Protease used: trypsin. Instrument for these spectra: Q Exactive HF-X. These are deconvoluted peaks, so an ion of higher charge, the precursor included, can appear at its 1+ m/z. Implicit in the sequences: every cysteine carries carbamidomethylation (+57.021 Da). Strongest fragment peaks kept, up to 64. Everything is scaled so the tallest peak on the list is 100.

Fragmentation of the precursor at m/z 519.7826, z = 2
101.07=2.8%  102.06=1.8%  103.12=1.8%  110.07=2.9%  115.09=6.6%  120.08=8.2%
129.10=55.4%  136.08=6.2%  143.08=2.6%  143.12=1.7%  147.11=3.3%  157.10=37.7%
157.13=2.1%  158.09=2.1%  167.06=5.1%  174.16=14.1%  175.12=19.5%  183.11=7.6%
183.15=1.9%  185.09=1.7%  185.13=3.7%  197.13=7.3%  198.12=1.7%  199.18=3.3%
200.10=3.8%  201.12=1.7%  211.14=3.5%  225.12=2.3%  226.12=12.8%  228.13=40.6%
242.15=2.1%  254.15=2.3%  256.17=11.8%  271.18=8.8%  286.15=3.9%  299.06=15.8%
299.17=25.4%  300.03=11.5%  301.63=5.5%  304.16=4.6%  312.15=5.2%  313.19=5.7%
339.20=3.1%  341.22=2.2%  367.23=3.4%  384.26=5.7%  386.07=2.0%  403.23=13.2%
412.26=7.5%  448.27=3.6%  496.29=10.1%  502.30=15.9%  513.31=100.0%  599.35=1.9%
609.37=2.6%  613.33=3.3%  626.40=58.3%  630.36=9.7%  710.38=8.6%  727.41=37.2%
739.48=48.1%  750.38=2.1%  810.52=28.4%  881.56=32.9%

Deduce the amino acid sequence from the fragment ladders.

The uncharged mass of the precursor at m/z 519.7826 (2+) is 1037.551 Da.

Beginning at water plus a proton (19.018), read the y ions from the C-terminus:
y1 175.12: +156.10 = R
y2 304.16: +129.04 = E
y3 403.23: +99.07 = V
y4 502.30: +99.07 = V
y5 630.36: +128.06 = Q
y6 727.41: +97.05 = P
Remaining mass between the last y ion and MH+: 311.15 = a stretch of undetermined residues

We read the b series from the N-terminus, starting from a proton (1.007):
b 225.12: +224.11 = a stretch of undetermined residues
b 312.15: +87.03 = S

The steps fix [224.11 Da]SPQVVER, where a mass stands for residues that they leave open.

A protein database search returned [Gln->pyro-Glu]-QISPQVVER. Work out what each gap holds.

- [Gln->pyro-Glu]-QI: calculated 224.116, observed 224.11
Whole peptide: calculated 1037.551 Da, measured 1037.551.

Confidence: 0.99
Explained peaks: 727.41 is y6, 175.12 is y1, 502.30 is y4, 403.23 is y3, 630.36 is y5, 710.38 is y6-NH3, 197.13 is a2, 312.15 is b3, 304.16 is y2, 286.15 is y2-H2O, 613.33 is y5-NH3, 101.07 is immonium Q, 225.12 is b2, 158.09 is y1-NH3, 102.06 is immonium E